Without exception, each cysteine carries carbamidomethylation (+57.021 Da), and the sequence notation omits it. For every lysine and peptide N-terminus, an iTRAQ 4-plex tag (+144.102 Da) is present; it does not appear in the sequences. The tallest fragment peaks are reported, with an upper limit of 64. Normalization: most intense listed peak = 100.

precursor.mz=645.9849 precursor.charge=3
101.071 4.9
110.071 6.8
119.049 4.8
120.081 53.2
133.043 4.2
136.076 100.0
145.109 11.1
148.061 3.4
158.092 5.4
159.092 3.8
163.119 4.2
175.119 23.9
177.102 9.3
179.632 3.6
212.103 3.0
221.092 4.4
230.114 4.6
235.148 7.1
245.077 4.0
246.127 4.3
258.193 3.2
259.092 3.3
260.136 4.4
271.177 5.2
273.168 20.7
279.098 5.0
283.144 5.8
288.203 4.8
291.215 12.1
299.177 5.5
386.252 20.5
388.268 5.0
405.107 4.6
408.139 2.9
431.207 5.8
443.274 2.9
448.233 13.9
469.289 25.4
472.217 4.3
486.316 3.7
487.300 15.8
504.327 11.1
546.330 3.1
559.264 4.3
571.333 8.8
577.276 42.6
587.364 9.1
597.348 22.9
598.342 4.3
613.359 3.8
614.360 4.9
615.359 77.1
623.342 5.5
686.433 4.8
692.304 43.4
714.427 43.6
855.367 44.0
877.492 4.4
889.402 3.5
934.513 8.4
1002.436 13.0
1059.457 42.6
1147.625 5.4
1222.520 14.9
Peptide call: QITQVYGFYDECLR
Est. probability: 99%
Formula: C84[13C]3H130N21[15N]O26S
Theoretical neutral mass: 1934.9318 Da
Mass error: +0.5 ppm
Share of listed intensity explained: 83%
Bonds covered: 13 of 13
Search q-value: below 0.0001
Observed mass: 1934.933 Da
Order not fixed by the main ion series: none
Assigned peaks: y1 = 175.119 | y2 = 288.203 | y3 = 448.233 | y4 = 577.276 | y5 = 692.304 | y6 = 855.367 | y7 = 1002.436 | y8 = 1059.457 | y9 = 1222.520 | b1 = 273.168 | b2 = 386.252 | b3 = 487.300 | b4 = 615.359 | b5 = 714.427 | b6 = 877.492 | b7 = 934.513 | y1-NH3 = 158.092 | y2-NH3 = 271.177 | y3-NH3 = 431.207 | y4-H2O = 559.264 | b3-H2O = 469.289 | b4-H2O = 597.348 | a4 = 587.364 | a5 = 686.433 | TQ-H2O internal = 212.103 | YG internal = 221.092 | TQ internal = 230.114 | DE internal = 245.077 | YD internal = 279.098 | DEC internal = 405.107 | YDE internal = 408.139 | Q immonium = 101.071 | F immonium = 120.081 | C(cam) immonium = 133.043 | Y immonium = 136.076 | cleaved tag = 145.109

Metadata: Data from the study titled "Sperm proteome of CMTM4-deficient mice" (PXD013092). The sample originates from Mus musculus. Experimental condition: material: sperm; itraq mix: Cmtm4 knockout and wild type. Proteins were subjected to digestion with trypsin. Instrument used: Q Exactive.